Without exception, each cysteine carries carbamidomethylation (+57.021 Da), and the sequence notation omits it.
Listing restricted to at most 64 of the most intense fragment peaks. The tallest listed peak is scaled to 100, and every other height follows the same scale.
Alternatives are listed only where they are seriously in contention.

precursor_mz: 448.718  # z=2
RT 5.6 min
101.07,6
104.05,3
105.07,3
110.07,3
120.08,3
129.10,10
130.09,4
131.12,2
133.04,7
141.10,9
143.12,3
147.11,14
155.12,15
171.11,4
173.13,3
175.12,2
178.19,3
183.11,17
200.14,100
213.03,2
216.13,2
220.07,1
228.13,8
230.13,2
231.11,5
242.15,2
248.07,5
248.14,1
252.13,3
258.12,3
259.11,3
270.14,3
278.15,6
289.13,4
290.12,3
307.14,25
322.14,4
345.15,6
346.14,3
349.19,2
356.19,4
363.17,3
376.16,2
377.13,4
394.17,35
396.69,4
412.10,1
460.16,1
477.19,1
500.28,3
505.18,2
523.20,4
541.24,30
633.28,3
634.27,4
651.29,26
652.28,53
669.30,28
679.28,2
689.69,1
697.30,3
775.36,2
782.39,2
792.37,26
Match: NIQFSCK
Posterior probability: 99%
Calculated mass: 895.4222 Da | Matched intensity: 69% | Bond coverage: 6 of 6 | Neutral mass: 895.421 Da | Stretches of unproven order: none
Interpreted peaks: 200.14 a2, 652.28 y5-NH3, 394.17 y3, 541.24 y4, 669.30 y5, 651.29 y5-H2O, 307.14 y2, 147.11 y1, 129.10 y1-H2O, 228.13 b2, 133.04 imm C(cam), 101.07 imm Q, 345.15 internal QFS-H2O, 248.07 internal SC, 356.19 b3, 130.09 y1-NH3, 289.13 y2-H2O, 363.17 internal QFS, 120.08 imm F, 290.12 y2-NH3, 782.39 y6, 242.15 internal IQ, 376.16 y3-H2O, 220.07 internal SC-CO

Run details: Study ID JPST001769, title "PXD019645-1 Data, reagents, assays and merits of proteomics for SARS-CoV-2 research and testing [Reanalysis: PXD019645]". Enzyme: trypsin. The peptides were measured on Orbitrap Fusion Lumos.